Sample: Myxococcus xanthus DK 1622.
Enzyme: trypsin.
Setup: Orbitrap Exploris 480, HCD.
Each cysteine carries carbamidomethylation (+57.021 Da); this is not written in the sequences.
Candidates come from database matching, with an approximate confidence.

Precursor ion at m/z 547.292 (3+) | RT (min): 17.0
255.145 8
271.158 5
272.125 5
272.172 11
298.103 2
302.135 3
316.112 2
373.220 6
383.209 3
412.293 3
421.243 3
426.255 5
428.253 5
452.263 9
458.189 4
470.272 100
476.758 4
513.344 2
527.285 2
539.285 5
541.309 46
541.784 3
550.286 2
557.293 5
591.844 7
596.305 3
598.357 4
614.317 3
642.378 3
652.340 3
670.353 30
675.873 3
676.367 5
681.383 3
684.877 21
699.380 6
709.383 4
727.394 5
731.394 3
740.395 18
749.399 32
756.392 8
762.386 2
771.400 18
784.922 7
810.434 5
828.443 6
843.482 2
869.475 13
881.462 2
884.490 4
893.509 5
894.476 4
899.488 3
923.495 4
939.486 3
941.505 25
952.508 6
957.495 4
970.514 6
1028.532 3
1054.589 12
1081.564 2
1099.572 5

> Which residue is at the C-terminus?
R = arginine.

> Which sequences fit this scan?
AAEGEKLGLTEAPTPR (very strong, 99%)

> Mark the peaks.
- 255.145: y2-NH3
- 271.158: y5++
- 272.125: b3
- 272.172: y2
- 298.103: internal EGE-H2O
- 302.135: internal TEA
- 316.112: internal EGE
- 373.220: y3
- 412.293: internal KLGL
- 428.253: internal GEKL
- 452.263: y4-H2O
- 458.189: b5
- 470.272: y4
- 476.758: b10-H2O++
- 541.309: y5
- 550.286: b11++
- 591.844: y11++
- 652.340: y6-H2O
- 670.353: y6
- 675.873: y13-H2O++
- 676.367: y13-NH3++
- 684.877: y13++
- 740.395: y14-H2O++
- 749.399: y14++
- 756.392: b8
- 771.400: y7
- 784.922: y15++
- 869.475: b9
- 884.490: y8
- 923.495: y9-H2O
- 941.505: y9
- 952.508: b10-H2O
- 970.514: b10
- 1054.589: y10
- 1099.572: b11

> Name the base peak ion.
The peak at m/z 470.272 comes from y4, that is, the last 4 residues (PTPR), charge 1+.

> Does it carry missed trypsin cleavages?
The chain stayed uncut after K6, which makes 1.

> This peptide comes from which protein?
Propionyl-CoA carboxylase, alpha subunit (pccA, Q1DDA2), residues 317 to 332.